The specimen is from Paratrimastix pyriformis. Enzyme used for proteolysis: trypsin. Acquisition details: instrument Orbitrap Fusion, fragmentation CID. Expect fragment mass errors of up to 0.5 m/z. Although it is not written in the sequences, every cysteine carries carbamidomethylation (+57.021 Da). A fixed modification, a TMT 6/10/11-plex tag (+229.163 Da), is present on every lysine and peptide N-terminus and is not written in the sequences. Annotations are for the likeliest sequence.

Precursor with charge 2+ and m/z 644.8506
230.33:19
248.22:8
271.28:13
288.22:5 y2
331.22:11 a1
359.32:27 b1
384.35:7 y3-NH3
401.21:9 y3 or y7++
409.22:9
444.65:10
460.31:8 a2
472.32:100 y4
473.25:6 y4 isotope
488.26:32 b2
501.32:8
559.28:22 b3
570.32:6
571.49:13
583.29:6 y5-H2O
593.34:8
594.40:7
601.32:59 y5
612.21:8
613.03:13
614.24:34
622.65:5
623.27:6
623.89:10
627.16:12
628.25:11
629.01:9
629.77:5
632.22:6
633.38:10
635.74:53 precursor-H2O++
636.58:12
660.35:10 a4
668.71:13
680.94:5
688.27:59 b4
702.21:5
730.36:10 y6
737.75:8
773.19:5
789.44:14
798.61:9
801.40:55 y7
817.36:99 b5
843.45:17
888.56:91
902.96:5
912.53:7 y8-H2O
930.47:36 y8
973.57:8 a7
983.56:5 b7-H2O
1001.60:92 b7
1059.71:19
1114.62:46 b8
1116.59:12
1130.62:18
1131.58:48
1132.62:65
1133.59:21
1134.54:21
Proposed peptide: EEAEEALLR
Match confidence: almost certain, 99%
Modifications: only the fixed ones; Molecular formula: C52[13C]4H94N13[15N]O20; Monoisotopic mass: 1287.6873 Da; Matched intensity: 55%; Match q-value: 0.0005; Protein match: IQ calmodulin-binding motif protein (PAPYR_3315, A0ABQ8UPU4); Protein positions: 737-745; Species: Paratrimastix pyriformis; Neutral mass: 1287.687 Da